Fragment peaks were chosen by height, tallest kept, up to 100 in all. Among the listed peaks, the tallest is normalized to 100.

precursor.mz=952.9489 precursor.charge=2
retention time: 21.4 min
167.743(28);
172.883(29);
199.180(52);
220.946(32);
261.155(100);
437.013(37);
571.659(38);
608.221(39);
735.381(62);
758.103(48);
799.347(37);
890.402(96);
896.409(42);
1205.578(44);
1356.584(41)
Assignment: IIANHSGQSM(+15.99)DVNNFNK (prob. 0.90)
PTMs: oxidation on M10
Formula: C79H125N25O28S
Backbone bonds with an ion: 4 of 16
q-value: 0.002
Organism: Flavobacterium johnsoniae
Observed mass: 1903.883 Da
Stretches of unproven order: I2-H5, S6-D11, V12-F15, N16-K17
Fragment annotation:
* 261.155 = y2
* 735.381 = y6
* 199.180 = a2
* 896.409 = y16++
* 1356.584 = y12

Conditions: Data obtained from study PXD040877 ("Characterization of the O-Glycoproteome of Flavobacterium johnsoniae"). The analysed material came from Flavobacterium johnsoniae UW101. The enzyme used for digestion was trypsin. Acquisition instrument: Orbitrap Fusion Lumos.